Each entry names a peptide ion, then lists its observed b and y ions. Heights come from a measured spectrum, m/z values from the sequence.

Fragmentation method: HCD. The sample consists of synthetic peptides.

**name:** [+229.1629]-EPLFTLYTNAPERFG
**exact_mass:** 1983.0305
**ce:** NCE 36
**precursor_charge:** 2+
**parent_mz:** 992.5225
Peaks
223.1077 30 y(2)
359.2128 999 b(1)
379.2088 170 y(3)
456.2656 110 b(2)
569.3496 160 b(3)
605.3042 130 y(5)
676.3413 100 y(6)
716.4180 130 b(4)
790.3842 60 y(7)
817.4657 150 b(5)
881.4723 40 b(13)^2
891.4319 110 y(8)
930.5498 130 b(6)
1054.4952 130 y(9)
1093.6132 40 b(7)
1167.5793 90 y(10)
1194.6608 30 b(8)
1268.6270 140 y(11)
1308.7037 30 b(9)
1379.7408 40 b(10)
1415.6954 100 y(12)
1528.7794 20 y(13)
1625.8323 330 y(14)

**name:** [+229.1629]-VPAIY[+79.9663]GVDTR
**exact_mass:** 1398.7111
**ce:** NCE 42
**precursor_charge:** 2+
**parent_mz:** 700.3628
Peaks
175.1190 150 y(1)
276.1666 999 y(2)
329.2386 410 b(1)
391.1936 30 y(3)
426.2914 20 b(2)
497.3285 90 b(3)
547.2834 30 y(5)
610.4125 60 b(4)
790.3131 20 y(6)
903.3972 20 y(7)
910.4637 20 b(6)
974.4343 20 y(8)
1071.4871 130 y(9)
1124.5591 10 b(8)

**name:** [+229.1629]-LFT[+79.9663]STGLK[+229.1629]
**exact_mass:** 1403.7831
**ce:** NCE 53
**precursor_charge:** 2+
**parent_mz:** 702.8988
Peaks
343.2543 999 b(1)
376.2757 509 y(1)
489.3598 80 y(2)
490.3227 200 b(2)
546.3813 130 y(3)
647.4290 50 y(4)
734.4610 50 y(5)

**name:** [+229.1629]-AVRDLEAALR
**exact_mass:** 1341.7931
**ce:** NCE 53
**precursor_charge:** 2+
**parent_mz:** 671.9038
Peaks
175.1190 999 y(1)
288.2030 58 y(2)
301.2073 790 b(1)
336.7056 23 y(6)^2
359.2401 35 y(3)
400.2757 360 b(2)
430.2773 105 y(4)
457.2689 81 b(6)^2
556.3768 70 b(3)
559.3198 23 y(5)
671.4038 81 b(4)
672.4039 105 y(6)
787.4308 23 y(7)
913.5305 58 b(6)
984.5676 12 b(7)

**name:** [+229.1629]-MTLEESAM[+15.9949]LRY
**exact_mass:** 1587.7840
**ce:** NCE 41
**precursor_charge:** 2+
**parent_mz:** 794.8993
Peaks
182.0812 80 y(1)
338.1823 130 y(2)
361.2107 599 b(1)
451.2664 260 y(3)
462.2584 589 b(2)
575.3424 539 b(3)
704.3850 999 b(4)
833.4276 709 b(5)
920.4597 579 b(6)
991.4968 360 b(7)
1251.6162 60 b(9)

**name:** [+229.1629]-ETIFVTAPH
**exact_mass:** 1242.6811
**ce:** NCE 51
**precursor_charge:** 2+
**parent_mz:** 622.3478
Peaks
156.0768 999 y(1)
253.1295 160 y(2)
359.2128 430 b(1)
460.2605 819 b(2)
573.3445 509 b(3)
720.4130 250 b(4)
819.4814 30 b(5)

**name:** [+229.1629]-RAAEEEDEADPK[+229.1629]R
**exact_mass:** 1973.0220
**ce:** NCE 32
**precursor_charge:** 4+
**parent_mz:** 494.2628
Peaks
175.1190 50 y(1)
315.2184 999 y(3)^2
329.1977 20 b(4)^2
393.7190 20 b(5)^2
408.2505 40 y(5)^2
458.2403 20 b(6)^2
472.7718 60 y(6)^2
515.7538 150 b(7)^2
530.2852 20 y(7)^2
580.2751 100 b(8)^2
594.8065 20 y(8)^2
600.6440 20 b(12)^3
615.7936 40 b(9)^2
659.3278 30 y(9)^2
673.3071 719 b(10)^2

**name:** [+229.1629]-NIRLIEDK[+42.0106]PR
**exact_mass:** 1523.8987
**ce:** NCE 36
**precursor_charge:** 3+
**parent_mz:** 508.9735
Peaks
175.1190 300 y(1)
272.1717 80 y(2)
307.2028 190 b(3)^2
344.2131 90 b(1)
363.7448 40 b(4)^2
442.2773 470 y(3)
457.2972 100 b(2)
484.8082 70 b(6)^2
542.3217 999 b(7)^2
557.3042 180 y(4)
591.3537 30 y(9)^2
627.3744 200 b(8)^2
675.9008 30 b(9)^2
686.3468 250 y(5)
799.4308 140 y(6)
912.5149 100 y(7)
1083.6360 20 b(7)

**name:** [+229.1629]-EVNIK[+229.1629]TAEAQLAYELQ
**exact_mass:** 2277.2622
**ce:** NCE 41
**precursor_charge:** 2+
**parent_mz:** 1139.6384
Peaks
147.0764 10 y(1)
359.2128 200 b(1)
458.2812 90 b(2)
572.3242 200 b(3)
672.4004 559 b(8)^2
685.4082 100 b(4)
707.9189 430 b(9)^2
771.9482 999 b(10)^2
828.4902 320 b(11)^2
864.0088 220 b(12)^2
945.5405 30 b(13)^2
1010.0618 10 b(14)^2
1042.6661 70 b(5)
1143.7137 30 b(6)
1214.7509 20 b(7)
1343.7935 50 b(8)
1414.8306 20 b(9)
1542.8892 20 b(10)

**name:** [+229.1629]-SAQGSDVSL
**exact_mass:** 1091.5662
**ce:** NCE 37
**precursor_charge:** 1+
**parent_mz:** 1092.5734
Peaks
219.1339 20 y(2)
317.2022 440 b(1)
388.2393 420 b(2)
516.2979 370 b(3)
573.3194 180 b(4)
660.3514 110 b(5)
775.3784 999 b(6)
874.4468 110 b(7)
961.4788 60 b(8)

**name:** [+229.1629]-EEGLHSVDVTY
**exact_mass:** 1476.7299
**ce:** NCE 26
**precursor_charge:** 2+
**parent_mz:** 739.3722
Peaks
283.1288 40 y(2)
398.2136 90 b(5)^2
441.7296 160 b(6)^2
488.2554 10 b(2)
491.2638 60 b(7)^2
545.2769 20 b(3)
548.7772 999 b(8)^2
598.3115 260 b(9)^2
648.8353 110 b(10)^2
658.3609 110 b(4)
795.4199 60 b(5)
882.4518 20 b(6)
981.5203 10 b(7)
1096.5472 20 b(8)
1195.6156 10 b(9)

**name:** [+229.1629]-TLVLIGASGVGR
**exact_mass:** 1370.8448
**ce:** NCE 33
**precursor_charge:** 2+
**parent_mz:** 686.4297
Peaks
175.1190 420 y(1)
232.1404 60 y(2)
331.2179 759 b(1)
388.2303 60 y(4)
444.3019 629 b(2)
475.2623 40 y(5)
543.3704 999 b(3)
546.2994 50 y(6)
603.3209 709 y(7)
656.4544 869 b(4)
716.4050 609 y(8)
769.5385 529 b(5)
826.5599 400 b(6)
829.4890 819 y(9)
897.5970 230 b(7)
928.5574 619 y(10)
984.6291 60 b(8)
1041.6415 969 y(11)
1140.7190 60 b(10)
1197.7405 80 b(11)